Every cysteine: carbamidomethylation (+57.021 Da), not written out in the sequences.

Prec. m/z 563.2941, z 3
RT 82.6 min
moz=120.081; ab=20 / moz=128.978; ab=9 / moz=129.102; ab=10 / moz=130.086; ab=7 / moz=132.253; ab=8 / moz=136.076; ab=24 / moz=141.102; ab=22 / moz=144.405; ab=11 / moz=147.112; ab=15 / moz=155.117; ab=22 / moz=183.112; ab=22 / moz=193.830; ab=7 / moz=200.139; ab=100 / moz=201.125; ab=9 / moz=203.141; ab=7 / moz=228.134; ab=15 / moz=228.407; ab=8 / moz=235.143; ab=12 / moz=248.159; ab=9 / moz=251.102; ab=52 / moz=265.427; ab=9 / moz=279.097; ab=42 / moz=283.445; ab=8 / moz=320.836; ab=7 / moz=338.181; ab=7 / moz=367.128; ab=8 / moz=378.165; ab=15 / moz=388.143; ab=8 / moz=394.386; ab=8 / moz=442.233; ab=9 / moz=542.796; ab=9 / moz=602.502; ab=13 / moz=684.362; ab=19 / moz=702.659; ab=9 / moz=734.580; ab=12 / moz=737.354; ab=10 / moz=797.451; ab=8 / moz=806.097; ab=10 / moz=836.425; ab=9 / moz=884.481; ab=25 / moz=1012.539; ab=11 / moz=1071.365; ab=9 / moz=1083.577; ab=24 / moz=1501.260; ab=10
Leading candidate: NIDYVAQSIHEAVTK - 99%
Mods: none | Monoisotopic mass: 1686.8577 Da | Error: +1.6 ppm | Intensity explained: 43% | Bond coverage: 8 of 14 | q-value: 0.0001 | Taxon: Sparus aurata | Precursor neutral mass: 1686.860 Da | Order not shown by the fragments: N1-I2, D3-V5, H10-V13
Assigned peaks:
129.102 → y(1)-H2O+
130.086 → y(1)-NH3+
136.076 → immonium Y
147.112 → y(1)+
200.139 → a(2)+
201.125 → y(4)-NH3++
228.134 → b(2)+
248.159 → y(2)+
338.181 → SIH internal
378.165 → DYV internal
684.362 → y(6)+
797.451 → y(7)+
884.481 → y(8)+
1012.539 → y(9)+
1083.577 → y(10)+

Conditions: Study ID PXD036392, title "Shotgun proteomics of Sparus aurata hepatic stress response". The material is from Sparus aurata. Recorded for this sample: material: liver; trial: net handling; time: 45 days. Proteins were digested with trypsin. The mass spectrometer was Q Exactive.